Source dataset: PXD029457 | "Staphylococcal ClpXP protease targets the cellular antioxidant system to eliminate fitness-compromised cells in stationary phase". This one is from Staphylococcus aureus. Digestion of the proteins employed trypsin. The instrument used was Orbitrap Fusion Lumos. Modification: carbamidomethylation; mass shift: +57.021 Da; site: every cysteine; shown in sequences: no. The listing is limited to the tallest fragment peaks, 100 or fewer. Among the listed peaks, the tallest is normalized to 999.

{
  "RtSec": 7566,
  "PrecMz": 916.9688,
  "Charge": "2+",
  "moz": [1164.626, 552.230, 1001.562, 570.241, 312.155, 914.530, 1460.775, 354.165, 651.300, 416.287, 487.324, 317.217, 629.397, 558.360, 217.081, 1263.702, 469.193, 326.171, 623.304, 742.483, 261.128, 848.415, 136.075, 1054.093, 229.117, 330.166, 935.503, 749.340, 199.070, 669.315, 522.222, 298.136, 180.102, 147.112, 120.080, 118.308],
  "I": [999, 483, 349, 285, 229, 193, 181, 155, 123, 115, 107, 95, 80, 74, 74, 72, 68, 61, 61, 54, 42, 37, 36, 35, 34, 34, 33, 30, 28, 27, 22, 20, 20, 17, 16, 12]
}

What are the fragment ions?
136.075 -> immonium Y, 147.112 -> y1, 199.070 -> DT-H2O internal, 217.081 -> DT internal, 229.117 -> ID internal, 312.155 -> IDT-H2O internal, 317.217 -> y3, 326.171 -> a3, 330.166 -> IDT internal, 354.165 -> b3, 416.287 -> y4, 469.193 -> b4, 487.324 -> y5, 552.230 -> b5-H2O, 558.360 -> y6, 570.241 -> b5, 629.397 -> y7, 651.300 -> b6-H2O, 669.315 -> b6, 742.483 -> y8, 914.530 -> y10, 1001.562 -> y11, 1164.626 -> y12, 1263.702 -> y13

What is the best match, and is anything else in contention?
1. [Gln->pyro-Glu]-QEIDTVYSGDIAAAVGLK (prob. 0.99)

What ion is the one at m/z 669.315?
The ion at m/z 669.315 is b6, corresponding to the first 6 residues (QEIDTV), charge 1+.

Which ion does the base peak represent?
m/z 1164.626 is y12: the last 12 residues (YSGDIAAAVGLK), charge 1+.